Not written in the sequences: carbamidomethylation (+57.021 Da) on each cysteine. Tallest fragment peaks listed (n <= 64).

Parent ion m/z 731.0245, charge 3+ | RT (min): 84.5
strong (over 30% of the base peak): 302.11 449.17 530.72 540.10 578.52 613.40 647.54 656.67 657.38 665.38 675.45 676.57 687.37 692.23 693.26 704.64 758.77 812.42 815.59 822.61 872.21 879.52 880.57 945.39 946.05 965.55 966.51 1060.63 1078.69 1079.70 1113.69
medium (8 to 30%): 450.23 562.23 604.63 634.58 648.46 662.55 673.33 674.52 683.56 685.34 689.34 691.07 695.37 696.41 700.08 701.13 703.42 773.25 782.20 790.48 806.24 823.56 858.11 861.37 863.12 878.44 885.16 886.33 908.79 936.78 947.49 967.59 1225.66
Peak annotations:
y3 +PS[Formyl]A 302.11
y4 +F 449.17
y5 +I 562.23
y6 +L 675.45
y7 +F 822.61
y8 +G 879.52
y9 +S 966.51
y10 +F 1113.69
b6 692.23
b8 +AD 878.44
b9 +S 965.55
b10 +I 1078.69
b10 2+ 540.10
b11 +F 1225.66
b11 2+ 613.40
b13 2+ +SG 685.34
b14 2+ +F 758.77
b15 2+ +L 815.59
b16 2+ +I 872.21
b17 2+ +F 945.39
b6-H2O 674.52
b9-H2O 947.49
b11-H2O 2+ 604.63
b13-H2O 2+ 676.57
b16-H2O 2+ 863.12
b17-H2O 2+ 936.78
b8-NH3 or y8-H2O 861.37
y4 isotope 450.23
y7 isotope 823.56
y8 isotope 880.57
y9 isotope 967.59
b10 isotope 1079.70
Suggested sequence: IYQGTEADSIFSGFLIFPS[Formyl]A - probable, 85%
Mods: formylation on S19
Mass error: -0.2 ppm
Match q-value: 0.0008
Neutral mass: 2190.052 Da

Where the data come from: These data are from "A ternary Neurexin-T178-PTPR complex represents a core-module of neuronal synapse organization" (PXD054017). Organisms in this study: Mus musculus and Rattus norvegicus. Sample conditions: material: brain membrane fraction; treatment: affinity purification with anti-RTN4R; method: Orbitrap Elite, CID top10. Peptides were generated by digestion with trypsin. The fragment scans are low resolution (about ±0.5 m/z).